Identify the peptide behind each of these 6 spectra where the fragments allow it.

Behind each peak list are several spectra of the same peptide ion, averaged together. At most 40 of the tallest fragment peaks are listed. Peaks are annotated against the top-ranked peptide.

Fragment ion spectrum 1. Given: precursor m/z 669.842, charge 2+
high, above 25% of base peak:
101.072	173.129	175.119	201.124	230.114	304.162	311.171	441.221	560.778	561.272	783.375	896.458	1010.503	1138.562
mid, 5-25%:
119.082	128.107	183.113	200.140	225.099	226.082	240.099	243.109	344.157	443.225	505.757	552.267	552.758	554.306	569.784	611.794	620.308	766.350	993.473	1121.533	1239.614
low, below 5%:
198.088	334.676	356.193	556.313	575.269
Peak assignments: 101.072 immonium Q, 173.129 a2, 175.119 y1, 183.113 b2-H2O, 201.124 b2, 230.114 internal-TQ, 243.109 internal-QN, 304.162 y2, 311.171 b3-H2O, 334.676 y5(2+), 344.157 internal-TQN, 356.193 internal-QNI, 441.221 y3, 443.225 b4, 505.757 y8(2+), 554.306 y4, 556.313 b5, 560.778 y9-H2O(2+), 561.272 y9-NH3(2+), 569.784 y9(2+), 611.794 y10-NH3(2+), 620.308 y10(2+), 766.350 y6-NH3, 783.375 y6, 896.458 y7, 993.473 y8-NH3, 1010.503 y8, 1121.533 y9-NH3, 1138.562 y9, 1239.614 y10
Likeliest peptide: VTQNIDNLHER 99%
Formula: C55H91N19O20
Theoretical neutral mass: 1337.6688 Da
From protein: NAD-dependent protein deacylase (cobB, P75960)

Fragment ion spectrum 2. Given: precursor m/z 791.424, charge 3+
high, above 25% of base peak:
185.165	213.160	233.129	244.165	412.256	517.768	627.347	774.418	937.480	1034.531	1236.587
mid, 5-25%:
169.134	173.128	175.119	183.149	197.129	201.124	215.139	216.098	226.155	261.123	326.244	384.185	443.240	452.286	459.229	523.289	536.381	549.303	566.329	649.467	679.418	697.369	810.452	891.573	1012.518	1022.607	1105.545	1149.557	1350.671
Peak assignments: 173.128 internal-LS-CO, 185.165 a2, 201.124 internal-LS, 213.160 b2, 216.098 internal-SQ, 226.155 y2-H2O, 233.129 internal-PY-CO, 244.165 y2, 261.123 internal-PY, 326.244 b3, 384.185 internal-SQPA, 412.256 y4, 452.286 internal-PLLQ, 517.768 y9(2+), 523.289 y5-NH3, 536.381 b5, 627.347 y6, 649.467 b6, 774.418 y7, 937.480 y8, 1034.531 y9, 1149.557 y10, 1236.587 y11
Likeliest peptide: VILPLLQN(+0.98)MLSDPYFSQPAPK 99%
Formula: C111H174N24O31S
Theoretical neutral mass: 2371.2498 Da
From protein: Anhydro-N-acetylmuramic acid kinase (anmK, P77570)

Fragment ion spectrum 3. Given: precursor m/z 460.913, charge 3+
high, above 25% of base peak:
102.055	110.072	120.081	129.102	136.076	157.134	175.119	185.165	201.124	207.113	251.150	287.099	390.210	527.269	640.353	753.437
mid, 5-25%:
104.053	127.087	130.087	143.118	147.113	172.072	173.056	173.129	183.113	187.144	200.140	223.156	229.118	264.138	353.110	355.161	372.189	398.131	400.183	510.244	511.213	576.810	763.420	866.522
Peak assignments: 102.055 immonium E, 110.072 immonium H, 172.072 internal-GN, 173.056 internal-N(+0.98)G, 175.119 y1, 201.124 a2, 223.156 internal-LH-CO, 229.118 b2, 251.150 internal-LH, 264.138 y4(2+), 287.099 internal-N(+0.98)GN, 390.210 y3, 400.183 internal-N(+0.98)GNI, 510.244 y4-NH3, 527.269 y4, 576.810 y10(2+), 640.353 y5, 753.437 y6, 866.522 y7
Likeliest peptide: VEN(+0.98)GNIILHTNR 80%; alternatively VENGN(+0.98)IILHTNR 15%
From protein: Thioredoxin reductase (trxB, P0A9P4)

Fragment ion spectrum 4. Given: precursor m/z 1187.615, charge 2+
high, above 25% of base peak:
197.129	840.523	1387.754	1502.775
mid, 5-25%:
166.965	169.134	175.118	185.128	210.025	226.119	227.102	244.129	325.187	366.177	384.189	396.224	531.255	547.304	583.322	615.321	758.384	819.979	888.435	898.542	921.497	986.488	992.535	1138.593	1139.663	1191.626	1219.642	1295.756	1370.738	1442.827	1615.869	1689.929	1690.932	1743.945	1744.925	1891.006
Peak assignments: 169.134 a2, 175.118 y1, 197.129 b2, 325.187 internal-PVQ, 396.224 internal-PVQA, 547.304 y5, 921.497 y8, 992.535 y9, 1191.626 y11, 1370.738 y13-NH3, 1387.754 y13, 1502.775 y14, 1615.869 y15, 1743.945 y16, 1744.925 y16 isotope, 1891.006 y17
Likeliest peptide: VPGTQ(+0.98)FQLDPVQAAFNIGAMIR 85%; alternatively VPGTQFQ(+0.98)LDPVQAAFNIGAMIR 15%
Formula: C107H168N28O31S
Theoretical neutral mass: 2373.2151 Da
From protein: 2-methylcitrate dehydratase (prpD, P77243)

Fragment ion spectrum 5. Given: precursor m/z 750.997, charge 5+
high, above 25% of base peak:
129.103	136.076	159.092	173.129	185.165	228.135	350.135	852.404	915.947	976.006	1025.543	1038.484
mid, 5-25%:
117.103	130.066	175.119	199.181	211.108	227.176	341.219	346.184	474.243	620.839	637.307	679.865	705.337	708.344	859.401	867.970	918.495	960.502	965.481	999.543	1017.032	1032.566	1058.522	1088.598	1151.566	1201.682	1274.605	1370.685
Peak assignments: 136.076 immonium Y, 159.092 immonium W, 175.119 y1, 211.108 b2-NH3, 228.135 b2, 341.219 b3, 346.184 y4, 474.243 y5, 637.307 y6, 708.344 y7, 859.401 y16(2+), 915.947 y17(2+), 965.481 y18(2+), 1058.522 y19(2+)
Likeliest peptide: VQLVETVIKPALAN(+0.98)GTWVIGDRHDLSTQAYQGGGR 90%
Formula: C165H264N48O52
Theoretical neutral mass: 3749.9489 Da
From protein: Thymidylate kinase (tmk, P0A720)

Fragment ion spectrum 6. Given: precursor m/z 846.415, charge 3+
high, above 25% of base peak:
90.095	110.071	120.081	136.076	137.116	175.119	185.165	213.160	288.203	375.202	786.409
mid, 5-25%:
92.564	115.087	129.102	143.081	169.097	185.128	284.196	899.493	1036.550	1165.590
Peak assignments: 110.071 immonium H, 115.087 internal-AA-CO, 143.081 internal-AA, 169.097 internal-PA, 175.119 y1, 185.128 internal-IA, 185.165 a2, 213.160 b2, 284.196 b3, 288.203 y2, 786.409 y7, 899.493 y8, 1036.550 y9, 1165.590 y10
Likeliest peptide: VIAAGN(+0.98)GCTDDLQLEHLPANTDIR 90%
Formula: C106H173N31O39S
Theoretical neutral mass: 2536.2228 Da
From protein: Cell shape-determining protein MreC (mreC, P16926)

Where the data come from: Biological source: Escherichia coli. The fragments were produced by HCD.